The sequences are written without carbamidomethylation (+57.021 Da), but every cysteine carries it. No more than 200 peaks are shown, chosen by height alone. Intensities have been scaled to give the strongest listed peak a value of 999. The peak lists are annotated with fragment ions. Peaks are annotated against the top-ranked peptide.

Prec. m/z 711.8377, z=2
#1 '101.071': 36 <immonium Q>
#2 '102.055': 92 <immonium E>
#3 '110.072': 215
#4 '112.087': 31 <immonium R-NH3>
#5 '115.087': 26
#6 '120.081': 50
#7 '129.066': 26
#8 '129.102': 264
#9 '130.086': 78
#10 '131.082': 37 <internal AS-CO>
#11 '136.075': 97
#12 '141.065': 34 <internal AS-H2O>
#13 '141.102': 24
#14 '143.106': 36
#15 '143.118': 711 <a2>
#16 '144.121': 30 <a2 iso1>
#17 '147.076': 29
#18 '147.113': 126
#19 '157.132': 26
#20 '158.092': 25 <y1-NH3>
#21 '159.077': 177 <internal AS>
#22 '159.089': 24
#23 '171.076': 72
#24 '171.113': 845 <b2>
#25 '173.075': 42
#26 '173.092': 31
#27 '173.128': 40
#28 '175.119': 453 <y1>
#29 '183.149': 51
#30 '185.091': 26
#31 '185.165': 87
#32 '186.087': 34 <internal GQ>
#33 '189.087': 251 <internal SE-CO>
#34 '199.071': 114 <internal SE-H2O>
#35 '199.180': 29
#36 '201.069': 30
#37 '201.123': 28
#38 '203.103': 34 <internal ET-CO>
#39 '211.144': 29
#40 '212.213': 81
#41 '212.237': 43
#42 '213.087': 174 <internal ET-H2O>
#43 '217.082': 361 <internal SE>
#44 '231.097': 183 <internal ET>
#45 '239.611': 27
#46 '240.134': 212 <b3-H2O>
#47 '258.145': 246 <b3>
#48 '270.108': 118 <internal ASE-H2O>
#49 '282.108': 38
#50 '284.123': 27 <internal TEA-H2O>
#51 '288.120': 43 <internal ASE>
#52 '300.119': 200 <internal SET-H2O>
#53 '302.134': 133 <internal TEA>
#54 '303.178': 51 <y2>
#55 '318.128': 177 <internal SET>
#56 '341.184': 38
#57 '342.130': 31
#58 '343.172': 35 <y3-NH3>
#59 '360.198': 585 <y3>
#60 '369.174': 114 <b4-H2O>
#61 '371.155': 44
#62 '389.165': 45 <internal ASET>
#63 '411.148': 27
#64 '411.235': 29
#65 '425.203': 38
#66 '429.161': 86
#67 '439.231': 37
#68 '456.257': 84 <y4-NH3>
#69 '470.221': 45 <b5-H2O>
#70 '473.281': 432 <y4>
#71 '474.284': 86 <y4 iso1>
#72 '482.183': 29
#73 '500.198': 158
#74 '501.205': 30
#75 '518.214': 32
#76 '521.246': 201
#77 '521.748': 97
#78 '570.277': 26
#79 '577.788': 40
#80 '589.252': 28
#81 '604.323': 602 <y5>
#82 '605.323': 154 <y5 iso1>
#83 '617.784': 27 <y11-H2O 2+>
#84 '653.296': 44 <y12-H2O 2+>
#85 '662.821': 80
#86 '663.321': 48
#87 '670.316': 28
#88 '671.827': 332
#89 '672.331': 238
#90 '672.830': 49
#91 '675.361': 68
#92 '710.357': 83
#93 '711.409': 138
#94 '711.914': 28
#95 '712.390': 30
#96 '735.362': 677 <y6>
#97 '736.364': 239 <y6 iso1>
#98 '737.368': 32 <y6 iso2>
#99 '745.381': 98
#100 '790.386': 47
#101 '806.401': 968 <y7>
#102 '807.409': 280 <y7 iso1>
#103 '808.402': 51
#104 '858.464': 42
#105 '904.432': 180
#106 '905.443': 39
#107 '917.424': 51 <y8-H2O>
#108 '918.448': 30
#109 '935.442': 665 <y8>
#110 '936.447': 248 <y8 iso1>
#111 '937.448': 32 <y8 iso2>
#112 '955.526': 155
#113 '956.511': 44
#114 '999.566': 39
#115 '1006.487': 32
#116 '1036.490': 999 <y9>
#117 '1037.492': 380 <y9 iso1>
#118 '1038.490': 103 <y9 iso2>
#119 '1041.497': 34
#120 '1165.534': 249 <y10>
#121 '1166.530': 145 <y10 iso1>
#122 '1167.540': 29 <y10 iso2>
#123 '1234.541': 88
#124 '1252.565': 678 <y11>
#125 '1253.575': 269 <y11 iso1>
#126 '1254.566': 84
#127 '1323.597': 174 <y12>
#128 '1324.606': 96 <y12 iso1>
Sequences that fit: {"VASETEAMMLGQR": "99%"}
Monoisotopic mass: 1421.6643 Da | Mass error: -2.4 ppm | Intensity explained: 74% | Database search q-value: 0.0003 | Source protein: Cingulin (Cgn, P59242) | Position in protein: 693-705 | Species: Mus musculus | Neutral mass: 1421.661 Da | Order taken from the database: none

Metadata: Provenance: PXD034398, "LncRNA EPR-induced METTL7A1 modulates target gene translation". organism=Mus musculus. The protein sample was treated with trypsin for digestion. The mass spectrometer used for acquisition was Q Exactive.